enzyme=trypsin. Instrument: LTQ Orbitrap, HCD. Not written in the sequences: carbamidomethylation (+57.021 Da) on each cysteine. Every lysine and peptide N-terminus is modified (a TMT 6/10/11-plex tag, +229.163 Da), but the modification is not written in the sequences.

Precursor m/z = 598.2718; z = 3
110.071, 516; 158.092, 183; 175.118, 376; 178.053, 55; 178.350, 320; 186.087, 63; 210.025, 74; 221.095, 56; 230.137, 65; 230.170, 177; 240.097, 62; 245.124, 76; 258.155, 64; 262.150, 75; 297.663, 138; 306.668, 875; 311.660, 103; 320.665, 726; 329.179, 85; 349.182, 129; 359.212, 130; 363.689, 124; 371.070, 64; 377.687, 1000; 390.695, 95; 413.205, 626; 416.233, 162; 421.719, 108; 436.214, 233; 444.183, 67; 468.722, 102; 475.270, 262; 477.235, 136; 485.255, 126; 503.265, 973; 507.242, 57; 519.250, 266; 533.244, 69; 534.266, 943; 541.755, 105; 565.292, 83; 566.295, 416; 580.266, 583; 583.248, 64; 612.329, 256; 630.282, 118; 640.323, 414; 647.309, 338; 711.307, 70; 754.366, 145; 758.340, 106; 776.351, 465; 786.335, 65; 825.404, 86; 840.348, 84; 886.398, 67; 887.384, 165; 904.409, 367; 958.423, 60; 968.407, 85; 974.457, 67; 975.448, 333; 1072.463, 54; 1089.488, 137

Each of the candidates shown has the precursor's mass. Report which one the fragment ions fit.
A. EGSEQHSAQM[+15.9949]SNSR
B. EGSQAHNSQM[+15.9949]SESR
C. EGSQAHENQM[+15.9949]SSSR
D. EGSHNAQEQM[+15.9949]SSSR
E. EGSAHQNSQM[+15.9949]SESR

Result: D, EGSHNAQEQM[+15.9949]SSSR. Matched fragment ions of the b and y series: 5 for A, 7 for B, 10 for C, 19 for D and 7 for E.

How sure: 0.99
Peak labels:
175.118 → y1 +R
262.150 → y2 +S
349.182 → y3 +S
436.214 → y4 +S
583.248 → y5 +M[+15.9949]
711.307 → y6 +Q
840.348 → y7 +E
968.407 → y8 +Q
359.212 → b1 +E
416.233 → b2 +G
503.265 → b3 +S
640.323 → b4 +H
320.665 → b4++
754.366 → b5 +N
377.687 → b5++
825.404 → b6 +A
413.205 → b6++
477.235 → b7++ +Q
541.755 → b8++ +E
158.092 → y1-NH3
245.124 → y2-NH3
519.250 → y5-CH4SO
647.309 → y6-CH4SO
776.351 → y7-CH4SO
904.409 → y8-CH4SO
975.448 → y9-CH4SO
1089.488 → y10-CH4SO
485.255 → b3-H2O
311.660 → b4-H2O++
468.722 → b7-NH3++
533.244 → b8-NH3++
475.270 → a3
612.329 → a4
186.087 → int(NA)
110.071 → immonium H
230.170 → intact tag